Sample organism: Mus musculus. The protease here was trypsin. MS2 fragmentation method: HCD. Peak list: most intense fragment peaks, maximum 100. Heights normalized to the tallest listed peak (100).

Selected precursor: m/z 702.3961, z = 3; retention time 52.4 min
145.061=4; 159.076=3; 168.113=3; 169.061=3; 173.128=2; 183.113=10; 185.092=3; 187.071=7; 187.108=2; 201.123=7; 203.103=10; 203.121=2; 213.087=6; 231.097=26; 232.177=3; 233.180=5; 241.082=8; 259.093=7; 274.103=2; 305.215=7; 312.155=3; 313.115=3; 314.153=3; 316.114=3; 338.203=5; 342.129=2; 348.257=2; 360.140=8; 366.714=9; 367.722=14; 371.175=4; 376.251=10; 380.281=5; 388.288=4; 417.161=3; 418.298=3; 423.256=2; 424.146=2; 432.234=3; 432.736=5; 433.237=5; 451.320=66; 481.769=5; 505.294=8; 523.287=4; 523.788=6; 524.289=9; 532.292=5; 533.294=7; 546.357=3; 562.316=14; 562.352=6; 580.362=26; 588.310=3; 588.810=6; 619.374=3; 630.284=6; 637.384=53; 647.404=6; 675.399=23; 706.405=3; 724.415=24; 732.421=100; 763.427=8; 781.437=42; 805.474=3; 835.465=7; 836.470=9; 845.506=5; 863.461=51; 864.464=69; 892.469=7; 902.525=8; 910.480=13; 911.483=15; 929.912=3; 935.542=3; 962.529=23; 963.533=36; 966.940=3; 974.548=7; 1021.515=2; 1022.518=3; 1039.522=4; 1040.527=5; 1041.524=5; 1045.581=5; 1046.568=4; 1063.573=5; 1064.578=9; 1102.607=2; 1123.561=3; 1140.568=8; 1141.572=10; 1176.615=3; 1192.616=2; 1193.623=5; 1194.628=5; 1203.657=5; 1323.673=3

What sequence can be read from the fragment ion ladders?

The precursor's neutral mass is 2104.166 Da, given m/z 702.3961 and charge 3+.

Reading the y ions from the C-terminus, with water plus a proton (19.018) as the start:
y1 451.320: +432.302 = K(+304.21)
y2 580.362: +129.042 = E
y3 637.384: +57.022 = G
y5 805.474: +168.090 = possibly A + P (order not shown)
y6 902.525: +97.051 = P
MH+ - last y ion: 1202.65 = residues left unassigned

Reading the b ions from the N-terminus, with a proton (1.007) as the start:
b1 418.298: +417.291 = L/I with the terminal +304.21
b2 546.357: +128.059 = Q
b3 675.399: +129.042 = E
b4 732.421: +57.022 = G
b5 845.506: +113.085 = L/I
b6 974.548: +129.042 = E
b7 1045.581: +71.033 = A
b8 1102.607: +57.026 = G
b9 1203.657: +101.050 = T

The steps fix (+304.21)-LQEGLEAGTP[168.090 Da]GEK(+304.21), where a mass stands for residues that they leave open. L = Leu or Ile.

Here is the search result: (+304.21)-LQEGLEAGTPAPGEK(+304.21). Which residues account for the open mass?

Gap 168.090 -> AP (168.090)
Total: 2104.166 Da calculated, 2104.166 Da from the precursor.

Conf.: 0.99
What each peak is: 305.22 = intact tag, 367.72 = y4(2+), 418.30 = b1, 451.32 = y1, 546.36 = b2, 562.35 = y2-18, 580.36 = y2, 619.37 = y3-18, 637.38 = y3, 647.40 = a3, 675.40 = b3, 732.42 = b4, 805.47 = y5, 845.51 = b5, 902.53 = y6, 974.55 = b6, 1045.58 = b7, 1102.61 = b8, 1203.66 = b9
Another precursor seems to contribute: (+304.21)-AEGLGMVTEEGSGEK(+304.21), charge 3, m/z 701.37; its peaks: 505.29 = b2, 562.32 = b3, 724.42 = y4, 781.44 = y5, 863.46 = b6, 910.48 = y6, 962.53 = b7, 1039.52 = y7, 1063.57 = b8, 1140.57 = y8, 1192.62 = b9